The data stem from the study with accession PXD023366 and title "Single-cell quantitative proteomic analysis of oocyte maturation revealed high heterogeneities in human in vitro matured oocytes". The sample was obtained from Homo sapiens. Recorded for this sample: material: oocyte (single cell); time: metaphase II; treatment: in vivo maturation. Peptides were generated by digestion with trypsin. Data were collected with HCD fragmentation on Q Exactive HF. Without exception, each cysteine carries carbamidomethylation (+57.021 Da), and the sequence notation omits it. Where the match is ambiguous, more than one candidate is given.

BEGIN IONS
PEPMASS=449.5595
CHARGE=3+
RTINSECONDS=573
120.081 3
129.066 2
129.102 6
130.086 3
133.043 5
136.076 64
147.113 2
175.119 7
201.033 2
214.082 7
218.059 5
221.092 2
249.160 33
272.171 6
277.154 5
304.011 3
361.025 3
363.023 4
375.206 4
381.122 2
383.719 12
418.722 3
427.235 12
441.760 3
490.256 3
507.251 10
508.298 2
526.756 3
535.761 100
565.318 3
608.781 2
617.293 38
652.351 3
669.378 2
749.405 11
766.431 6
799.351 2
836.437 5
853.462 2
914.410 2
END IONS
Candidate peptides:
1. LYGCSPSGPRPR - high, 99%
Modified residues: only the fixed ones | Theoretical neutral mass: 1345.6561 Da | Cleavages seen: 8 of 11 | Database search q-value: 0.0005 | From protein: Astacin-like metalloendopeptidase (ASTL, Q6HA08)
Labelled peaks: Imm-C(cam) = 133.043, Imm-Y = 136.076, y1 = 175.119, internal GC = 218.059, internal YG = 221.092, a2 = 249.160, y2 = 272.171, b2 = 277.154, y7-NH3++ = 375.206, internal YGC = 381.122, y7++ = 383.719, y8-NH3++ = 418.722, y8++ = 427.235, y9++ = 507.251, y4-NH3 = 508.298, y10-H2O++ = 526.756, y10++ = 535.761, y5-NH3 = 565.318, y11-NH3++ = 608.781, y11++ = 617.293, y6-NH3 = 652.351, y6 = 669.378, y7-NH3 = 749.405, y7 = 766.431, y8-NH3 = 836.437, y8 = 853.462